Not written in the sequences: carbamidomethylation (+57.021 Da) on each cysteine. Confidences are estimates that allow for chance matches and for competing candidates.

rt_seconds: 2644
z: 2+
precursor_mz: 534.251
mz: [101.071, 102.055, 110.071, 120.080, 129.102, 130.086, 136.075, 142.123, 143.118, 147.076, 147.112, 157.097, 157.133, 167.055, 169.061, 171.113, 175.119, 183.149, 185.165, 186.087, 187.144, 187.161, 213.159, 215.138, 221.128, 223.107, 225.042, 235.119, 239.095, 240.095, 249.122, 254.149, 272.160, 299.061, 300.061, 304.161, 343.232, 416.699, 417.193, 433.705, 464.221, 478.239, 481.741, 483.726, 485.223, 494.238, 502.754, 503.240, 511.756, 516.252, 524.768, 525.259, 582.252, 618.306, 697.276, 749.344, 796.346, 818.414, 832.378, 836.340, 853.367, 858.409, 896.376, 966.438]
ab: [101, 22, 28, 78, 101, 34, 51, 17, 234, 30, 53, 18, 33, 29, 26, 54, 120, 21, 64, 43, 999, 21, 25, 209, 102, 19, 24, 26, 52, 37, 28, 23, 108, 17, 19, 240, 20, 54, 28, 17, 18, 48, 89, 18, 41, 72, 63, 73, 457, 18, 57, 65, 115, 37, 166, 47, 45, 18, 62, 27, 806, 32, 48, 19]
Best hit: TLGVDYDER, confident, 99%
Monoisotopic mass: 1066.4931 Da | Matched intensity: 59% | Bond coverage: 7 of 8 | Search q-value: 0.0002 | From protein: Prohibitin (AXG93_673s1370, A0A176WIB1) | Protein positions: 110-118 | Species: Marchantia polymorpha | Order not fixed by the main ion series: Y6-D7
Peaks accounted for:
* 102.055 = immonium E
* 129.102 = int. GV-CO
* 136.075 = immonium Y
* 143.118 = int. LG-CO
* 157.097 = int. GV
* 171.113 = int. LG
* 175.119 = y(1)
* 187.144 = a(2)
* 215.138 = b(2)
* 254.149 = b(3)-H2O
* 272.160 = b(3)
* 304.161 = y(2)
* 483.726 = y(8) 2+
* 582.252 = y(4)
* 697.276 = y(5)
* 796.346 = y(6)
* 836.340 = y(7)-NH3
* 853.367 = y(7)

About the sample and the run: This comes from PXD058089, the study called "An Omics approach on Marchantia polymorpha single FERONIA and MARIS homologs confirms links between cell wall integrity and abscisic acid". Sample species: Marchantia polymorpha. Protein digestion was performed with trypsin. Fragmentation was carried out by HCD, with Q Exactive Plus as the instrument.